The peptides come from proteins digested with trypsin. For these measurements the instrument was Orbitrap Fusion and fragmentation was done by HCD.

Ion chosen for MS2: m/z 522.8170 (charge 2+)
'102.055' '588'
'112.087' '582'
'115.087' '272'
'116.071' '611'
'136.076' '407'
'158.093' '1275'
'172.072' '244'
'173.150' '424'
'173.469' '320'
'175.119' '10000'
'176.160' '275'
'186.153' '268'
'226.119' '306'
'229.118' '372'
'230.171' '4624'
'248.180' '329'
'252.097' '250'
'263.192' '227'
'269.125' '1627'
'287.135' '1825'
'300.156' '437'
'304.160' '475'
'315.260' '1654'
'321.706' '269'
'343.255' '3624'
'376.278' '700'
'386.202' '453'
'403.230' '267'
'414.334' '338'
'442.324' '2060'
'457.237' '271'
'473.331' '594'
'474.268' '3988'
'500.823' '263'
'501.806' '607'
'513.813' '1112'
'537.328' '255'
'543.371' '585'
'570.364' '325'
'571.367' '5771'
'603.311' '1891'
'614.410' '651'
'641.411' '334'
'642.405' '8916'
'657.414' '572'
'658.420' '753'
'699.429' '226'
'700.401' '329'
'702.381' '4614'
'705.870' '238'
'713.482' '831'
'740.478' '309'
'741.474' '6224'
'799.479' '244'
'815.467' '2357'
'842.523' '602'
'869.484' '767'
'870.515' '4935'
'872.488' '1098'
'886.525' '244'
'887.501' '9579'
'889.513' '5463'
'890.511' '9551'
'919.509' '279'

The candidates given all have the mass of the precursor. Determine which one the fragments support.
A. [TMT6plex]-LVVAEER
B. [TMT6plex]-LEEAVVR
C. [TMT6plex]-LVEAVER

C, [TMT6plex]-LVEAVER. Totals of matched b and y ions: 8 for A, 4 for B and 12 for C.

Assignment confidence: near certain
Identified fragments:
  102.055 imm. E
  112.087 imm. R-NH3
  158.093 y1-NH3
  175.119 y1
  229.118 internal VE
  230.171 tag ion
  287.135 y2-NH3
  300.156 internal VEA
  304.160 y2
  315.260 a1
  343.255 b1
  386.202 y3-NH3
  403.230 y3
  414.334 a2
  442.324 b2
  457.237 y4-NH3
  474.268 y4
  513.813 prec-H2O²⁺
  543.371 a3
  571.367 b3
  603.311 y5
  614.410 a4
  642.405 b4
  702.381 y6
  713.482 a5
  741.474 b5
  842.523 a6
  870.515 b6